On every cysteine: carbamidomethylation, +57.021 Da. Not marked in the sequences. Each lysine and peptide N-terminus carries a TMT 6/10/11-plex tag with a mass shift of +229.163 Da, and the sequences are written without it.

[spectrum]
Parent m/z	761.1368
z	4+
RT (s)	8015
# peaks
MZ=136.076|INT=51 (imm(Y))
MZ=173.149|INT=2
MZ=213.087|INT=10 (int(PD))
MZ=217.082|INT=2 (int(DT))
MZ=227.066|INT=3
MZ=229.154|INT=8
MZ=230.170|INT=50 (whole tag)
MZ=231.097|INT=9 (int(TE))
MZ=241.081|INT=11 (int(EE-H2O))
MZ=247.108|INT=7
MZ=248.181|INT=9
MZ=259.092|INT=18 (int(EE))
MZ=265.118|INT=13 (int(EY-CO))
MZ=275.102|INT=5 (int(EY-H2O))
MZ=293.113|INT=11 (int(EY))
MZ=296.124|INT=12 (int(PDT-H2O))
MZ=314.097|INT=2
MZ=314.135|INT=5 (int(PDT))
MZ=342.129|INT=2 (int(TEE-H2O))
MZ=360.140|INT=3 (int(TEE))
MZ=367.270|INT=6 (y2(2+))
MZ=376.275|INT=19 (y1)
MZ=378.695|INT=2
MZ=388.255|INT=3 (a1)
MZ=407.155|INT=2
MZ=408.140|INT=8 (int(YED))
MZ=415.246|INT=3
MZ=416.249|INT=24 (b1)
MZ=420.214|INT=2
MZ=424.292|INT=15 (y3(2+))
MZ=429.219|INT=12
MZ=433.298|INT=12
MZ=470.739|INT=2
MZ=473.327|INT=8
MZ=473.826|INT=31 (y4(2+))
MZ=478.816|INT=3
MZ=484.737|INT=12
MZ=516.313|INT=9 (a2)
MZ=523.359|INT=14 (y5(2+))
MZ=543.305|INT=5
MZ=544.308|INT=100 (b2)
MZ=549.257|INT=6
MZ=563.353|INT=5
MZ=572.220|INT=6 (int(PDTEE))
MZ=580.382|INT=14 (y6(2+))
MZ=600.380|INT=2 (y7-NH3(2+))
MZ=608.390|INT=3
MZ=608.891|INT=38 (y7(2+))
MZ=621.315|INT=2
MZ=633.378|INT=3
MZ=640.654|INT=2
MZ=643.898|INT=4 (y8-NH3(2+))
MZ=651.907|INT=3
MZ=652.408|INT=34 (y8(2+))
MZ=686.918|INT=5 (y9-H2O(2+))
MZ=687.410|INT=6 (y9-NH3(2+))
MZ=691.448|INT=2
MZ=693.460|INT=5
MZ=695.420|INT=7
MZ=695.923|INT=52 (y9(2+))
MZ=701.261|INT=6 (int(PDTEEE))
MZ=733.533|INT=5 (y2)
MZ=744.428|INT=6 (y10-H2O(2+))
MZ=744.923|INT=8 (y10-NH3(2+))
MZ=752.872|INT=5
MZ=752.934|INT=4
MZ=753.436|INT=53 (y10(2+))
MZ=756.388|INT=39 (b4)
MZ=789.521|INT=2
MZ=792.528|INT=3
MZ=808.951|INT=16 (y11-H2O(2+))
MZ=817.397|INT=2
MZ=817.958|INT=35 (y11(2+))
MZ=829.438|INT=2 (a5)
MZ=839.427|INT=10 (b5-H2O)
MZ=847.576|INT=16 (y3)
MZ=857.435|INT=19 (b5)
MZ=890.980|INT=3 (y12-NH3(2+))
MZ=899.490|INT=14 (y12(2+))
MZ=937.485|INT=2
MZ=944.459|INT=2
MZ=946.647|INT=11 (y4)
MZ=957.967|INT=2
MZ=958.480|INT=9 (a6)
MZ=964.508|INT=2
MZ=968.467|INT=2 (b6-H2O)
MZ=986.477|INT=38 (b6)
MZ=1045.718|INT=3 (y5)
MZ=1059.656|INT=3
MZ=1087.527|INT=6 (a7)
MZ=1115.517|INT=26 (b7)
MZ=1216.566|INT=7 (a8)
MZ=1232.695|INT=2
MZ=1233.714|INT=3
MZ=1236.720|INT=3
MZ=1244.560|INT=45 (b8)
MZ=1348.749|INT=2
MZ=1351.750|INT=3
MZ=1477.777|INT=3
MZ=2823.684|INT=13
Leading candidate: WQPDTEEEYEDSSGNVVNKK
Posterior probability: 0.99
Modified residues: only the fixed ones | Calculated monoisotopic mass: 3040.5234 Da | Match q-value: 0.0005 | Source protein: Splicing factor 3A subunit 3 (SF3A3, Q12874) | Residues: 471-490 | Neutral mass: 3040.518 Da | Order taken from the database: P3-D4

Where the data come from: Biological source: Homo sapiens. Protease used: trypsin. Acquired on Q Exactive with HCD.